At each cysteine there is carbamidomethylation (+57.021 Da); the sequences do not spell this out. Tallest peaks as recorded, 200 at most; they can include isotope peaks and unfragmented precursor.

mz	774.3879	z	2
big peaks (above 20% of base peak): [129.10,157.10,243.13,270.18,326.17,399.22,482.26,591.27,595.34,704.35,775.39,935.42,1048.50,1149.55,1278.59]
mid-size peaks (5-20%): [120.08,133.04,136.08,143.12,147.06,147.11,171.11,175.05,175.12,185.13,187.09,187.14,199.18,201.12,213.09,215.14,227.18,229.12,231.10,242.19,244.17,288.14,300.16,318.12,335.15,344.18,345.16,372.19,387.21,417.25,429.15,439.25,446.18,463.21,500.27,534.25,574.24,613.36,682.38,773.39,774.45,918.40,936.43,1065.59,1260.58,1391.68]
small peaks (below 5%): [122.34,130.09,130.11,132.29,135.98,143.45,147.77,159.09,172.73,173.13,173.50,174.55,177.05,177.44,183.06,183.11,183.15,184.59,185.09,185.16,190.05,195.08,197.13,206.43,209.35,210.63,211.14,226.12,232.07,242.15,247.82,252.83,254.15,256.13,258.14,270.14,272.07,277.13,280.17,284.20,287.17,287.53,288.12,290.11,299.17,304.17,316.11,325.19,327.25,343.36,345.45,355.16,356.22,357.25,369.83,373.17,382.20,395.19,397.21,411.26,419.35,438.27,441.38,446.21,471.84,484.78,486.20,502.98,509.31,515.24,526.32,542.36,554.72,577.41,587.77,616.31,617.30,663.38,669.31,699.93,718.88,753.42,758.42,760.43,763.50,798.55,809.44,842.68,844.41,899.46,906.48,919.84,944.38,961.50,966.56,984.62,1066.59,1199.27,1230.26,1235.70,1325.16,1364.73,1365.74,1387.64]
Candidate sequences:
* (carb)-LIETLCALGAQCR | very strong
Mods: carbamylation on the N-terminus; Elemental formula: C63H110N20O21S2; Error: +1.1 ppm; Bonds covered: 11 of 12; Protein match: S-adenosylhomocysteine hydrolase-like protein 1 (AHCYL1, O43865); Position in protein: 161-173; Order not fixed by the main ion series: C6-A7
Fragment annotation: 175.12 -> y1 | 335.15 -> y2 | 463.21 -> y3 | 534.25 -> y4 | 591.27 -> y5 | 704.35 -> y6 | 935.42 -> y8 | 1048.50 -> y9 | 1149.55 -> y10 | 1278.59 -> y11 | 1391.68 -> y12 | 157.10 -> b1 | 270.18 -> b2 | 399.22 -> b3 | 500.27 -> b4 | 613.36 -> b5 | 318.12 -> y2-NH3 | 446.18 -> y3-NH3 | 574.24 -> y5-NH3 | 918.40 -> y8-NH3 | 1260.58 -> y11-H2O | 482.26 -> b4-H2O | 595.34 -> b5-H2O | 129.10 -> a1 | 242.19 -> a2 | 143.12 -> internal-LG-CO | 171.11 -> internal-LG | 185.13 -> internal-AL | 187.14 -> internal-TL-CO | 197.13 -> internal-TL-H2O | 213.09 -> internal-ET-H2O | 215.14 -> internal-TL | 231.10 -> internal-ET | 232.07 -> internal-CA | 242.15 -> internal-ALG | 243.13 -> internal-IE | 326.17 -> internal-IET-H2O | 344.18 -> internal-IET | 345.16 -> internal-LCA | 446.21 -> internal-TLCA | 133.04 -> imm C(cam) | 130.11 -> a1 M+1 | 936.43 -> y8 M+1

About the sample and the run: The sample was obtained from Homo sapiens. Conditions of this sample: clinical group: histologically normal; time: adult; material: monocytes; extract: basic reversed-phase peptide fractionation; method: basic reversed-phase fractionation, LTQ Orbitrap Elite; fraction: 06. The method of fragmentation was HCD.